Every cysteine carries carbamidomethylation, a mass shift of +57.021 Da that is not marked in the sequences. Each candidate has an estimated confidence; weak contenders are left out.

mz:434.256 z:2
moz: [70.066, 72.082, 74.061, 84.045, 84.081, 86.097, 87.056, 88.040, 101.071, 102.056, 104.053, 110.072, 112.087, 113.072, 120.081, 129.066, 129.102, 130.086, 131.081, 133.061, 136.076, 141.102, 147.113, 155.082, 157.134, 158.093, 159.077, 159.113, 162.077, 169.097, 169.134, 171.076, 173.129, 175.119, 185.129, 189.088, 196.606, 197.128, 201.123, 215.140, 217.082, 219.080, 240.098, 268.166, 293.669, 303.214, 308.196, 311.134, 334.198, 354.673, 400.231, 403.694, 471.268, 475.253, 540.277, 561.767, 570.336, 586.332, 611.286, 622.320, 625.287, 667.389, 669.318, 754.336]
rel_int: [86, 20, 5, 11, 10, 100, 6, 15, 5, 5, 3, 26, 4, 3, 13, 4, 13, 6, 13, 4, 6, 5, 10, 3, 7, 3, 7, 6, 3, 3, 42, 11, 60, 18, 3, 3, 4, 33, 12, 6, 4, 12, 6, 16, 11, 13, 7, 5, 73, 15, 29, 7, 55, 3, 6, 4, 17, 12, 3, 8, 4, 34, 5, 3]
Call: SIPVAPGAR (0.99)
Modifications: none
Molecular formula: C38H66N12O11
Calculated monoisotopic mass: 866.4974 Da
Intensity explained: 66%
Backbone bonds with an ion: 5 of 8
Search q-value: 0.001
Measured neutral mass: 866.497 Da
Order taken from the database: S1-I2, P6-A8
Matched peaks: 70.066 -> P immonium | 72.082 -> V immonium | 86.097 -> L/I immonium | 101.071 -> int GA-28 | 112.087 -> R-17 immonium | 129.066 -> int GA | 141.102 -> int AP-28 | 155.082 -> int PG | 158.093 -> y1-17 | 169.097 -> int AP | 169.134 -> int PV-28 | 173.129 -> a2 | 175.119 -> y1 | 197.128 -> int PV | 201.123 -> b2 | 268.166 -> int PVA | 334.198 -> y7^2 | 400.231 -> y4 | 471.268 -> y5 | 570.336 -> y6 | 667.389 -> y7

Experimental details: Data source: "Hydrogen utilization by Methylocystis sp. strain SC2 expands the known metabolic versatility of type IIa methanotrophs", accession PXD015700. Biological source: Methylocystis hydrogenophila. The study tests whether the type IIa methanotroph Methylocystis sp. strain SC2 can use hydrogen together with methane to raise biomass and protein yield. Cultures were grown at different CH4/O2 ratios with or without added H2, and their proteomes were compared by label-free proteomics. Sample details: strain: SC2; material: cells. Digest: trypsin. Instrument = Q Exactive.